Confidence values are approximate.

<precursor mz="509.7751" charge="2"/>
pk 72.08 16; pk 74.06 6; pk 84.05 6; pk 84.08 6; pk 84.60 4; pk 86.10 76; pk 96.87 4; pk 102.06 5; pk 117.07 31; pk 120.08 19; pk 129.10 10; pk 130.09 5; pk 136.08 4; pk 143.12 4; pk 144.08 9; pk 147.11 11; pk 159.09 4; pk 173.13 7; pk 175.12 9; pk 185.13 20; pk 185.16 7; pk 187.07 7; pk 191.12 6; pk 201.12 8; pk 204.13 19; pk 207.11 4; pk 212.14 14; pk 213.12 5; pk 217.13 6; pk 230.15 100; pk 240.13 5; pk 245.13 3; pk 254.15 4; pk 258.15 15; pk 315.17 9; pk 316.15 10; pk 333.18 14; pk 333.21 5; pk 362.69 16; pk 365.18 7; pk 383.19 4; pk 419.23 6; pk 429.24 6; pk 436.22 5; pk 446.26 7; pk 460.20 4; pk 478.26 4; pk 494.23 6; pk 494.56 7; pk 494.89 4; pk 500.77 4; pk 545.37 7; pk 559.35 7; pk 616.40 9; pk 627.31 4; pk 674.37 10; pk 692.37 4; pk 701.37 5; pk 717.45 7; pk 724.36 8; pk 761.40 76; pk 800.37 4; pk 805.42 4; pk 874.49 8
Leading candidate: [Carbamidomethyl]-SLSDIIEGK (prob. 0.85)
Elemental formula: C43H75N11O17; Calculated mass: 1017.5342 Da; Cleavages seen: 8 of 8; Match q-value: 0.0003; Precursor neutral mass: 1017.536 Da
Fragment assignments: immonium E-H2O (84.05); immonium K-NH3 (84.08); immonium L/I (86.10); immonium E (102.06); a1 (117.07); y1-H2O (129.10); y1-NH3 (130.09); y1 (147.11); LS-CO internal (173.13); EG internal (187.07); LS internal (201.12); y2 (204.13); a2 (230.15); b2-H2O (240.13); b2 (258.15); y3-H2O (315.17); y3-NH3 (316.15); y3 (333.18); y4-NH3 (429.24); y4 (446.26); b4 (460.20); parent-H2O++ (500.77); y5 (559.35); y6 (674.37); y7 (761.40); y8 (874.49)

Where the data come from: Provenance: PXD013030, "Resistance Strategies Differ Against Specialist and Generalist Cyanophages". Sample details: organism: Synechococcus; treatment: cyanophage infection. Digest: trypsin. The measurements used Q Exactive as the mass spectrometer and HCD for fragmentation.